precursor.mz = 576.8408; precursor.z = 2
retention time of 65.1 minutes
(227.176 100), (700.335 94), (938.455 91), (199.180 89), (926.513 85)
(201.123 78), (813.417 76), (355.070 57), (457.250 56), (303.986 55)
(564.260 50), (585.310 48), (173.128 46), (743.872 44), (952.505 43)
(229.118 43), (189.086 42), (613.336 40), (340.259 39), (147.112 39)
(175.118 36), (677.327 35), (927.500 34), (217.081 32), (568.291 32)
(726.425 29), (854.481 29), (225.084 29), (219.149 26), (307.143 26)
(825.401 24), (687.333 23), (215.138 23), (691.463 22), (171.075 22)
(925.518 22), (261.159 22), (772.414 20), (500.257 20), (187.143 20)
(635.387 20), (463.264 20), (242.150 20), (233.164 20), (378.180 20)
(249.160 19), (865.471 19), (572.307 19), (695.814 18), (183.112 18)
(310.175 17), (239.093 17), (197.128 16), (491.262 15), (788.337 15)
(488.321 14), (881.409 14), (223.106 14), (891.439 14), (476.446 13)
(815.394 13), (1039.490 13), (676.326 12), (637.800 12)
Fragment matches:
| m/z | ion |
|---|---|
| 175.118 | y1 |
| 457.250 | y4 |
| 585.310 | y5 |
| 700.335 | y6 |
| 813.417 | y7 |
| 926.513 | y8 |
| 227.176 | b2 |
| 340.259 | b3 |
| 199.180 | a2 |
Likeliest peptide: LLLLDQPANR (confidence 99%)
Calculated monoisotopic mass: 1151.6663 Da
Bond coverage: 6 of 9
Taxon: Bos taurus
Measured neutral mass: 1151.667 Da
Stretches of unproven order: P7-N9
Likely also present: VTSTEFISLR (2+), giving b2 201.123, y4 488.321, y5 635.387, y7 865.471, y8 952.505

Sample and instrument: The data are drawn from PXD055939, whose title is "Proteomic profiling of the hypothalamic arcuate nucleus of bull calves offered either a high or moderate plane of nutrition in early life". Sample: Bos taurus. Proteolysis: trypsin. Instrument = Q Exactive HF; fragmentation = HCD.